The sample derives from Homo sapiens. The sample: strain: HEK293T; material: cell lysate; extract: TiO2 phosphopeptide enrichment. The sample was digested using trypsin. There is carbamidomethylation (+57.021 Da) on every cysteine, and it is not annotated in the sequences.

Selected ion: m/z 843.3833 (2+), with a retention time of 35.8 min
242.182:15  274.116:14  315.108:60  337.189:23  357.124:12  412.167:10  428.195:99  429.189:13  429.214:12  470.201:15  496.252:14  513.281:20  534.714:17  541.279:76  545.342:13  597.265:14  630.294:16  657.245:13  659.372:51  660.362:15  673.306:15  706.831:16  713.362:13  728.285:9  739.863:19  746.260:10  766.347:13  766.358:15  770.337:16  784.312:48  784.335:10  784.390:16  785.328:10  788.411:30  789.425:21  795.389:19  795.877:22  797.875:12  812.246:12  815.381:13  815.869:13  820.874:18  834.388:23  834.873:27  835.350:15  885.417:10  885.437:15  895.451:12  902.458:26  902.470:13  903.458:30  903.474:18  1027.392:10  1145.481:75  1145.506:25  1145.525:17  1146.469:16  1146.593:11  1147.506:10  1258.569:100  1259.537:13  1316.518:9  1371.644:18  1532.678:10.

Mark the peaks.
659.372 [y6+]; 788.411 [y7+]; 902.458 [y8+]; 1145.481 [y9+]; 1258.569 [y10+]; 1371.644 [y11+]; 766.347 [y12++]; 315.108 [b3+]; 428.195 [b4+]; 541.279 [b5+]; 784.312 [b6+]; 1027.392 [b8+]; 885.437 [y8-NH3+]; 513.281 [a5+]; 834.388 [p-H2O++]; 834.873 [p-NH3++]; 470.201 [IIY(+79.97) internal]; 903.458 [y8+ isotope]

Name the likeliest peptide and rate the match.
GPCIIY(+79.97)NEDNGIIK
How sure: confident